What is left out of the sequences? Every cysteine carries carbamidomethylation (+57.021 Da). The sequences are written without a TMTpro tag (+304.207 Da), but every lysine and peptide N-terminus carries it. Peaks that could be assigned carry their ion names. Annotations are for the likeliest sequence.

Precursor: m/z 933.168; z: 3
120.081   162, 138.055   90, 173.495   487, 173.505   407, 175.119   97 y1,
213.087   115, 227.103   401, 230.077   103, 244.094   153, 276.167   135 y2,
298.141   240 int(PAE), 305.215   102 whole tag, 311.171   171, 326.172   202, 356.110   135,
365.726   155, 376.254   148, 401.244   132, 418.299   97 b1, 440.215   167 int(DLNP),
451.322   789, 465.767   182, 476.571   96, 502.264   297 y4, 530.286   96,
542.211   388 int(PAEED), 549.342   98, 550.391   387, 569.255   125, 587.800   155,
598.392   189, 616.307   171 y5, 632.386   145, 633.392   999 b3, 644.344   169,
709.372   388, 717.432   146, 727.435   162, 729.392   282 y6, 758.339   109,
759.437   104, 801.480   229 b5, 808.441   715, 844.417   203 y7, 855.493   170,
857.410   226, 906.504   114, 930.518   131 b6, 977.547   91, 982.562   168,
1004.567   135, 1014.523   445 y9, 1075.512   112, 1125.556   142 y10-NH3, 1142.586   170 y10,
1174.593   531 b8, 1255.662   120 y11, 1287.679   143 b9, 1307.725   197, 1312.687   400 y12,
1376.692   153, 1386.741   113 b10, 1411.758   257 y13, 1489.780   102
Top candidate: LSQPAEEDLVVGLQGLDLNPETR
Estimated probability: 99%
PTMs: only the fixed ones
Chemical formula: C115[13C]7H202N30[15N]2O42
Calculated monoisotopic mass: 2796.4830 Da
Matched intensity: 41%
Protein: Protein deacetylase HDAC6 (Hdac6, Q9Z2V5)
Species: Mus musculus
Order not shown by the fragments: S2-Q3, P4-A5, E7-D8, G15-L16, P20-E21

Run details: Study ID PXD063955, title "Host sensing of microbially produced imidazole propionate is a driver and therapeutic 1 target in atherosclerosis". organism=Mus musculus. Proteins were subjected to digestion with trypsin. Acquired on Orbitrap Fusion with HCD.